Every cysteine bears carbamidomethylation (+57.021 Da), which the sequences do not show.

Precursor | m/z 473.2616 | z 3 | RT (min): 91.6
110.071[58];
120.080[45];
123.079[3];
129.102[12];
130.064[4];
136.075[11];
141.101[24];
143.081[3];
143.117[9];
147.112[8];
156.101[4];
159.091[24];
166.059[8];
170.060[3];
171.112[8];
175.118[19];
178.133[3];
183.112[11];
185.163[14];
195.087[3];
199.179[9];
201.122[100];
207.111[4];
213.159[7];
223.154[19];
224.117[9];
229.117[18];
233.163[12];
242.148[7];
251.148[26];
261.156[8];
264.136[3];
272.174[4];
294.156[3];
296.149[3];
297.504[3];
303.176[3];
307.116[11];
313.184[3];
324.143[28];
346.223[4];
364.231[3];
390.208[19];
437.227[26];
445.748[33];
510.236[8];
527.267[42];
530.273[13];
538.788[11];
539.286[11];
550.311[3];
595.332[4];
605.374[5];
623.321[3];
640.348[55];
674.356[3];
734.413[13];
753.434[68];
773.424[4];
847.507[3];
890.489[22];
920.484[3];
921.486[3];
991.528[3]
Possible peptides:
1) DLIWHLIHSQR | secure, 99%
Modifications: none | Formula: C65H100N20O16 | Matched intensity: 68% | Backbone bonds with an ion: 9 of 10 | From protein: Transglutaminase-like domain-containing protein (MEDL_2369, A0A8S3PUC9) | Taxon: Mytilus edulis | Stretches of unproven order: D1-L2
Peak annotations:
y1 175.12
y2 303.18
y3 390.21
y4 527.27
y4++ 264.14
y5 640.35
y6 753.43
y7 890.49
y7++ 445.75
y8++ 538.79
y9++ 595.33
b2 229.12
y4-NH3 510.24
y5-NH3 623.32
y8-NH3++ 530.27
a2 201.12
internal-HL-CO 223.15
internal-HL 251.15
internal-WH-CO 296.15
internal-WH 324.14
internal-HLI 364.23
internal-IWH 437.23
internal-LIWH 550.31
imm H 110.07
imm W 159.09
y8++ isotope 539.29

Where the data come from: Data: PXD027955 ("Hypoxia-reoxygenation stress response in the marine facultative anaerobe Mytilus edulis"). Organism: Mytilus edulis. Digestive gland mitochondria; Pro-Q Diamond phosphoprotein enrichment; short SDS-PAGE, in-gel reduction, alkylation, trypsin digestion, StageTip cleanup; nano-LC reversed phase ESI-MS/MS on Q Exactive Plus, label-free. Recorded for this sample: material: digestive gland mitochondria; extract: phosphoprotein enrichment; treatment: hypoxia-reoxygenation (10 min anoxia, 15 min reoxygenation). Proteins were cut into peptides with trypsin.